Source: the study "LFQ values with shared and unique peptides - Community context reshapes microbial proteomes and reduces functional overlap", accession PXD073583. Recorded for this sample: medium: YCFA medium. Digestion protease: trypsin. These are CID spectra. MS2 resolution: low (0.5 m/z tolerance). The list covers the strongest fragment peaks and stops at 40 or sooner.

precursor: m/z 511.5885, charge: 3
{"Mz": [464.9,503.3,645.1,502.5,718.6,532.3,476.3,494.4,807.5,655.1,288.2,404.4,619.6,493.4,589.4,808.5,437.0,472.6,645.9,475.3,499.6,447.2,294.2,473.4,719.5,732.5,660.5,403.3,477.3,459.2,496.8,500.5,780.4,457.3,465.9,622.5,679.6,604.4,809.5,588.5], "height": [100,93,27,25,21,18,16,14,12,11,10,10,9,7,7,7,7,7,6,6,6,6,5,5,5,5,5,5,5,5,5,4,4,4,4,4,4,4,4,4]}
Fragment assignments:
476.3	y4
589.4	y5
660.5	y6
588.5	y10^2+
645.1	y11^2+
718.6	y12^2+
622.5	b11^2+
477.3	y4 isotope
Call: PFITHYNALGEDR
ID confidence: 99%
Modified residues: none; Theoretical neutral mass: 1531.7419 Da; Precursor mass error: +1.1 ppm; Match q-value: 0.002; Source protein: Lysine--tRNA ligase (lysS, A0A1M5ZXE0); Position in protein: 241-253; Organism: Butyrivibrio fibrisolvens; Observed mass: 1531.744 Da